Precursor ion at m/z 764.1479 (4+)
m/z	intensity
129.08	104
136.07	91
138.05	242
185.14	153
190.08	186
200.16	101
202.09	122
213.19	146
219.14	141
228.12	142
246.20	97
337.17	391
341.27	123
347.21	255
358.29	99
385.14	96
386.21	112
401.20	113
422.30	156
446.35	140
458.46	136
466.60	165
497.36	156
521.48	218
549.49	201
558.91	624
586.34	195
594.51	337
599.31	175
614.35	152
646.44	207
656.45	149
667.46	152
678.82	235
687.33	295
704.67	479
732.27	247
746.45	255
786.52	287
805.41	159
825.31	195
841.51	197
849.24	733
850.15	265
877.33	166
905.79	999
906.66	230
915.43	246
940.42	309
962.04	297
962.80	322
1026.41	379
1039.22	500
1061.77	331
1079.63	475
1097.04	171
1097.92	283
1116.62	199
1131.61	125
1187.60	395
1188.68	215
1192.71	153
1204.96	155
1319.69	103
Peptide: AM[Oxidation]QADISQAAQILSSDPSRTHQALGILSK
Estimated probability: 0.90
Competing matches: -
Modified residues: oxidation on M2; Calculated mass: 3052.5611 Da; Precursor error: +0.4 ppm; Bond coverage: 10 of 28; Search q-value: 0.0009; Protein's organism: Homo sapiens; Order not shown by the fragments: A1-M2, Q3-I6, S7-Q8, S15-D16, P17-K29
Annotated peaks: y1-H2O 129.08; b2 219.14; y3 or b3 347.21; b4-NH3 401.20; b6 646.44; y13++ 704.67; y15++ 805.41; y16++ 849.24; y17++ 905.79; b9-NH3 915.43; y18++ 962.04; y19++ 1026.41; y20++ 1061.77; y21++ 1097.04; b11 1131.61; y23++ 1204.96

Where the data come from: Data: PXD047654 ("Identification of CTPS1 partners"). Organism(s): Homo sapiens. The sample: strain: HEK293T; material: cells; extract: GFP-Trap immunoprecipitate, on-bead tryptic digest. Protease for the digest: trypsin. Data were collected with HCD fragmentation on Orbitrap Fusion. The fragment scans are low resolution (about ±0.5 m/z).